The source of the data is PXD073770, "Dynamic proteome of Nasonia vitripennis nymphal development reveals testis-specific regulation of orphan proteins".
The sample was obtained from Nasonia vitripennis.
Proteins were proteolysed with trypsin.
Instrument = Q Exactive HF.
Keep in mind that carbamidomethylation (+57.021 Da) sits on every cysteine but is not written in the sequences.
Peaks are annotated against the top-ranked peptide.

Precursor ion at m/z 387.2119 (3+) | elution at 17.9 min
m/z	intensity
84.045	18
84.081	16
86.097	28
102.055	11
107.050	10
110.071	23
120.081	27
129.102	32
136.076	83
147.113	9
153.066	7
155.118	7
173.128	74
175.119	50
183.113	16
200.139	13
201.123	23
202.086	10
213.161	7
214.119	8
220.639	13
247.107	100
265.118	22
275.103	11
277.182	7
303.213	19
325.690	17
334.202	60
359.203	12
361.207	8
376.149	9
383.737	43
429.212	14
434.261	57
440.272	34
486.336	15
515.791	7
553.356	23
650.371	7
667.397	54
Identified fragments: immonium Y 136.076; int TV-28 173.128; y5^2 334.202; y7^2 434.261; y5 667.397; y1 175.119; y6^2 383.737; y3 440.272; immonium L/I 86.097; y4 553.356; int TV 201.123; immonium H 110.071; a2 265.118; y2 303.213; immonium E-18 84.045; y5-17^2 325.690; int TV-18 183.113; immonium K-17 84.081; b7^2 429.212; y3^2 220.639; a1 102.055; b2-18 275.103; b3-18 376.149; int VN 214.119; y5-17 650.371; y4^2 277.182; y8^2 515.791
Possible sequences:
  EYTVNLHKR [high]
Elemental formula: C51H82N16O15
Theoretical neutral mass: 1158.6146 Da
Intensity explained: 74%
Cleavages seen: 8 of 8
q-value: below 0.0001
Measured neutral mass: 1158.614 Da
Order taken from the database: none